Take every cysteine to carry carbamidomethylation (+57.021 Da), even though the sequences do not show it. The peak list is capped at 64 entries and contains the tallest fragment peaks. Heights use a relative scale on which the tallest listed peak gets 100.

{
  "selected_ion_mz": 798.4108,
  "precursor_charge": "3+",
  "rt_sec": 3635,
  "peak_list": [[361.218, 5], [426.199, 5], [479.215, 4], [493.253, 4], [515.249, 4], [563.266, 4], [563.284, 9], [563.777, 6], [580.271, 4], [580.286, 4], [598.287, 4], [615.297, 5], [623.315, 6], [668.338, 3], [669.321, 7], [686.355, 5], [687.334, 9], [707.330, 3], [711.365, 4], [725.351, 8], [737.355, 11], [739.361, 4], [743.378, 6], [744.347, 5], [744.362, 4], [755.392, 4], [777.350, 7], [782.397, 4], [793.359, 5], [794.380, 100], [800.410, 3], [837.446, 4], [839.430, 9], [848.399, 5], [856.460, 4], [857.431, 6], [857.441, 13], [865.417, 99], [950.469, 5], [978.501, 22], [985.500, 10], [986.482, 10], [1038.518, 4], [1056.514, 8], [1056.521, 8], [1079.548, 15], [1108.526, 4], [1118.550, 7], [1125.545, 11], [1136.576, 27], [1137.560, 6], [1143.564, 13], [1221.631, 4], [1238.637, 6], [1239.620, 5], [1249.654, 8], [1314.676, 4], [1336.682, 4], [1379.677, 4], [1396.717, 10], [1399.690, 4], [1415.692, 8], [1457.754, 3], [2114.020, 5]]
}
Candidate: QLGGSATAGLEASLGTLAGNFDSVR as its M+1 isotope
Posterior probability: 90%
Molecular formula: C101H166N30O37 | Calculated mass: 2391.2030 Da | Neutral mass: 2392.211 Da (M+1 peak) | Order not shown by the fragments: L2-A8, F21-D22, S23-R25
What each peak is: y3 at 361.218 | b5-NH3 at 426.199 | b7-NH3 at 598.287 | y5 at 623.315 | b8-H2O at 668.338 | b8-NH3 at 669.321 | b8 at 686.355 | b9-H2O at 725.351 | y6 at 737.355 | b9 at 743.378 | y24+++ at 755.392 | y7-NH3 at 777.350 | y7 at 794.380 | b10-NH3 at 839.430 | y8-NH3 at 848.399 | b10 at 856.460 | y8 at 865.417 | y9 at 978.501 | b11 at 985.500 | b12-H2O at 1038.518 | b12 at 1056.521 | y10 at 1079.548 | y11-H2O at 1118.550 | b13-H2O at 1125.545 | y11 at 1136.576 | b13 at 1143.564 | b14-H2O at 1238.637 | b14-NH3 at 1239.620 | y12 at 1249.654 | y13 at 1336.682 | b16-H2O at 1396.717

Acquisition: Organism of origin: Chryseobacterium nematophagum. Recorded for this sample: material: culture supernatant (secreted proteins); genotype: wild type; time: overnight culture; extract: TCA precipitation. Proteolysis: trypsin. Instrument used: timsTOF HT.